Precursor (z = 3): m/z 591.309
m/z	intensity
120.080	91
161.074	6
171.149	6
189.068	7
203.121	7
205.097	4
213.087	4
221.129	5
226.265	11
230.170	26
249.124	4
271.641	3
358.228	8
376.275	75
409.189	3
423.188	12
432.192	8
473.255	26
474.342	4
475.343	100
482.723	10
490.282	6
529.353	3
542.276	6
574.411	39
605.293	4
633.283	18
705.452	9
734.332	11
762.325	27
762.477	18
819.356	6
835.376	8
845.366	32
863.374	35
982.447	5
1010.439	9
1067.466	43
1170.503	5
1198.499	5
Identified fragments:
* 376.275 = y1
* 475.343 = y2
* 574.411 = y3
* 705.452 = y4
* 762.477 = y5
* 358.228 = b1
* 473.255 = b2
* 633.283 = b3
* 762.325 = b4
* 863.374 = b5
* 1010.439 = b6
* 1067.466 = b7
* 1198.499 = b8
* 845.366 = b5-H2O
* 605.293 = a3
* 734.332 = a4
* 835.376 = a5
* 982.447 = a6
* 1170.503 = a8
* 161.074 = internal GM-CO
* 189.068 = internal GM
* 205.097 = internal FG
* 221.129 = internal TF-CO
* 249.124 = internal TF
* 120.080 = imm F
* 230.170 = tag ion
Possible sequences:
  (tmt)-QDC(cam)ETFGMVVK(tmt) 99%
Calculated mass: 1770.9050 Da
Explained intensity: 87%
Backbone bonds with an ion: 10 of 10
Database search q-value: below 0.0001
Organism: Homo sapiens
Neutral mass: 1770.905 Da

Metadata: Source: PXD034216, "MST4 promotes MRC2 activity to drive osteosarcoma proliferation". Sample origin: Homo sapiens. Recorded for this sample: strain: SaOS-2; material: osteosarcoma cells; tmt mix: MST4 overexpression and empty vector control, three replicates each. Enzymatic digestion was performed using trypsin. Data were collected with HCD fragmentation on Orbitrap Fusion.